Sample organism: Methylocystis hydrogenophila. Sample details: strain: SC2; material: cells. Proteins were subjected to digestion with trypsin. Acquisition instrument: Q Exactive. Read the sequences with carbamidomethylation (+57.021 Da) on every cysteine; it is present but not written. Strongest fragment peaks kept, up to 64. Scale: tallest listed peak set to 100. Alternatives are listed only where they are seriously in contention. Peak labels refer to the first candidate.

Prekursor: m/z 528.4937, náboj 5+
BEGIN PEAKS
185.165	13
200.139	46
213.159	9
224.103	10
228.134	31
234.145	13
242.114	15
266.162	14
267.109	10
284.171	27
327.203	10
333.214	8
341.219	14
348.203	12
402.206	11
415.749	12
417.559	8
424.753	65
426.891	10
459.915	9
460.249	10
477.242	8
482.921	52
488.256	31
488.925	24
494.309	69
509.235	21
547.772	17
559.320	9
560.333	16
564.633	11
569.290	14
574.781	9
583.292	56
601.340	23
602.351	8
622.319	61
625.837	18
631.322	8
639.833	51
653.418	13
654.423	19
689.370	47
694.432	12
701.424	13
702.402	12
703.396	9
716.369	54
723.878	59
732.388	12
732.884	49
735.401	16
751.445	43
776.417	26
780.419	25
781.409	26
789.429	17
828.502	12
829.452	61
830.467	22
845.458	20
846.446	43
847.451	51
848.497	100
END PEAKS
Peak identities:
ion	m/z
y2 +HK	284.171
y4 +PI	494.309
y7 +GSI	751.445
y8 +P	848.497
y8^2+	424.753
b10^2+	547.772
b11^2+ +A	583.292
b12^2+ +L	639.833
b12^3+	426.891
b13^2+ +V	689.370
b13^3+	459.915
b14^2+ +S	732.884
b14^3+	488.925
b15^2+ +L	789.429
b16^2+ +N	846.446
b16^3+	564.633
y2-H2O	266.162
y8-H2O^2+	415.749
b5-H2O	559.320
b11-NH3^2+	574.781
b12-NH3^2+	631.322
b14-H2O^2+	723.878
b15-H2O^2+	780.419
internal LV-CO	185.165
internal LN-CO	200.139
internal LV	213.159
internal PGS-H2O	224.103
internal LN	228.134
internal PGS	242.114
internal HE	267.109
internal LNV	327.203
internal PIH	348.203
b13^3+ iso1	460.249
Match: KLTAYHEGGHALVSLNVPGSIPIHK
Confidence in the match: 99%
Elemental formula: C120H192N34O33 | Monoisotopic mass: 2637.4391 Da | Mass error: -2.6 ppm | Matched intensity: 58% | Backbone bonds with an ion: 11 of 24 | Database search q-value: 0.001 | Residues the ladder does not order: K1-H10, G19-I21, P22-I23, H24-K25